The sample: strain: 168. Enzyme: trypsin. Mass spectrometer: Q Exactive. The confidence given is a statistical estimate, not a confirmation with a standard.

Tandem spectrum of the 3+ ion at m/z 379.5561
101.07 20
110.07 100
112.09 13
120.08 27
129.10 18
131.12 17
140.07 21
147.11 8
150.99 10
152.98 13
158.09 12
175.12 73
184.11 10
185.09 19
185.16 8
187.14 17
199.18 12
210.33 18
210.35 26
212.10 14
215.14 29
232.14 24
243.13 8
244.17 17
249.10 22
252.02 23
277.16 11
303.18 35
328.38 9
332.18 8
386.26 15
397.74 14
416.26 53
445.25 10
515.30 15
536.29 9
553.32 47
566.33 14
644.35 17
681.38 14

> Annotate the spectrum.
- 175.12: y1
- 303.18: y2
- 416.26: y3
- 553.32: y4
- 277.16: y4(2+)
- 681.38: y5
- 397.74: y6(2+)
- 158.09: y1-NH3
- 536.29: y4-NH3
- 212.10: b2-H2O
- 566.33: b5-H2O
- 101.07: a1
- 187.14: internal TI-CO
- 215.14: internal TI
- 110.07: imm H
- 112.09: imm R-NH3

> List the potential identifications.
QTILQHIQR (confidence 0.99)

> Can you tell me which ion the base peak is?
m/z 110.07 is imm H: the immonium ion of histidine.

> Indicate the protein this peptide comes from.
Endoribonuclease YloC (yloC, O34441), residues 51 to 59.

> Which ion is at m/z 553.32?
For m/z 553.32, the assignment is y4: the last 4 residues (HIQR), charge 1+.

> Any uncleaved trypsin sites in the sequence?
None.